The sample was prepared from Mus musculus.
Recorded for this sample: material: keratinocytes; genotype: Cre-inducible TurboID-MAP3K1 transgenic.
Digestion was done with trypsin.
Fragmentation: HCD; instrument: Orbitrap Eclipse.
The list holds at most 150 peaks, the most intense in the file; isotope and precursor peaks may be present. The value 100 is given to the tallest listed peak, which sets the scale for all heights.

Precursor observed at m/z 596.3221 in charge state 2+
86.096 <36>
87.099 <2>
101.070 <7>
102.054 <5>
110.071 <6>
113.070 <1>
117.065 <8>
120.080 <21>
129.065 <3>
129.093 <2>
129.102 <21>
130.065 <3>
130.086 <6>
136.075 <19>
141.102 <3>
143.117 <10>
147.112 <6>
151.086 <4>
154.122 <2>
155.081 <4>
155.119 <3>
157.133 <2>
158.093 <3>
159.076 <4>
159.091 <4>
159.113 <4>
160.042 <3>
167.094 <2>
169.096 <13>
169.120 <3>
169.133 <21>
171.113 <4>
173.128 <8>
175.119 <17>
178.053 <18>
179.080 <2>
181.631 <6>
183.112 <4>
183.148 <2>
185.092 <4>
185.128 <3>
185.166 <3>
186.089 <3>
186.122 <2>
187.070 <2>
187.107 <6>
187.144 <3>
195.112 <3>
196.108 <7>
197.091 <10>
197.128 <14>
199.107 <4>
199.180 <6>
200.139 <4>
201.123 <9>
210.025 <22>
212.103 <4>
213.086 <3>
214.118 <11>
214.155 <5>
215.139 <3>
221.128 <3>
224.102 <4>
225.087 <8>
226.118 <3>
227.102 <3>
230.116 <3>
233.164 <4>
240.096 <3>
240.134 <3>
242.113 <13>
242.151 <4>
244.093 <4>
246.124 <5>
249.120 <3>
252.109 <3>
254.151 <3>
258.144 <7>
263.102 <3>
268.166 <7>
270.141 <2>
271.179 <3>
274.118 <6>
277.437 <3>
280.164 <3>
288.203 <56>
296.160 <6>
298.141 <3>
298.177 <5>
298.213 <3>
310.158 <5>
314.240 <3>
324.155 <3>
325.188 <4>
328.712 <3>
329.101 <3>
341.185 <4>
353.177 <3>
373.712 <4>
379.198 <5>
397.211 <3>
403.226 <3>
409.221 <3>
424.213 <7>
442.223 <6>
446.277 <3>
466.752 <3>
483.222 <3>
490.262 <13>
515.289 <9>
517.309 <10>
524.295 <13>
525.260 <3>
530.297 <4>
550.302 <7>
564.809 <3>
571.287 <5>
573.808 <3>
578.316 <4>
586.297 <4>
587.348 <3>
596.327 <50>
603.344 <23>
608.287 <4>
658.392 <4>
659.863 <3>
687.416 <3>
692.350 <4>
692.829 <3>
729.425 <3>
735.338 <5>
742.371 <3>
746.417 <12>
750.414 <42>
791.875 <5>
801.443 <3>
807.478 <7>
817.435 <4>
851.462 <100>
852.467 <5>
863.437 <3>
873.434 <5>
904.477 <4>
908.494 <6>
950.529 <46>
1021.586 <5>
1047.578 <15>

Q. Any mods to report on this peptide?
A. The answer is yes: carbamidomethylation on the N-terminus.

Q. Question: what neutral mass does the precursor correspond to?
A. From (m/z − 1.00728) × 2 we get 1190.630 Da.

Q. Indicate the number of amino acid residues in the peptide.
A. A total of 10 residues.

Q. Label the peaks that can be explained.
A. 175.119 y1 +R; 288.203 y2 +L; 403.226 y3 +D; 490.262 y4 +S; 603.344 y5 +L; 750.414 y6 +F; 851.462 y7 +T; 950.529 y8 +V; 1047.578 y9 +P; 524.295 y9^2; 242.113 b2 +(cam)-SP; 341.185 b3 +V; 158.093 y1-17; 271.179 y2-17; 515.289 y9-18^2; 224.102 b2-18; 571.287 b5-18; 117.065 a1; 214.118 a2; 169.133 internal-PV-28; 173.128 internal-VT-28; 183.112 internal-VT-18; 197.128 internal-PV; 201.123 internal-VT; 280.164 internal-PVT-18; 298.177 internal-PVT; 86.096 immonium L/I; 120.080 immonium F; 87.099 immonium L/I isotope; 852.467 y7 isotope

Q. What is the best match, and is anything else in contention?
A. (cam)-SPVTFLSDLR, 0.85 or none of these, 0.15

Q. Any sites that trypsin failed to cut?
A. No, none.

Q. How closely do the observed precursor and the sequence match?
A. Referenced to the computed m/z of 596.3220, the error is +0.1 ppm.

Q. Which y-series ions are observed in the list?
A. y1, y2, y3, y4, y5, y6, y7, y8 and y9.